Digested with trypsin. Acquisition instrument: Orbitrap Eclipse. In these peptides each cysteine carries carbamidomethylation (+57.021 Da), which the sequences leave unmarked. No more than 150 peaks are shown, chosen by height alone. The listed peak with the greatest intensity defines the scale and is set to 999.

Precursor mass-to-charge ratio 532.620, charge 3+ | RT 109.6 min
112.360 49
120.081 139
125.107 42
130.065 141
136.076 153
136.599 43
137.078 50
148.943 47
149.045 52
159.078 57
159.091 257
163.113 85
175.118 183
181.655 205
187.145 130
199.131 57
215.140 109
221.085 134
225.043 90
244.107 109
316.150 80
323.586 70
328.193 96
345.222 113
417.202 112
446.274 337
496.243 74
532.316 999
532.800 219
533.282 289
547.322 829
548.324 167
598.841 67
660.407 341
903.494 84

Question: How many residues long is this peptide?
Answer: Its length is 14 residues.

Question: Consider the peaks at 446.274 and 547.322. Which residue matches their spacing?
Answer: The two peaks differ by 101.048; this matches threonine (T), residue mass 101.048.

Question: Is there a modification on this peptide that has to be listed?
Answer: No.

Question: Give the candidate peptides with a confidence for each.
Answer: LTSDLYGWLTTVAR (confidence 0.99)

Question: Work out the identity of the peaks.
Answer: y1 +R at 175.118; y3 +VA at 345.222; y4 +T at 446.274; y5 +T at 547.322; y6 +L at 660.407; y8 +GW at 903.494; b2 +LT at 215.140; b4 +SD at 417.202; y3-NH3 at 328.193; a2 at 187.145; internal GW at 244.107; internal SDL at 316.150; immonium Y at 136.076; immonium W at 159.091; y5 M+1 at 548.324

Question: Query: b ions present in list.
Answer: b2 and b4.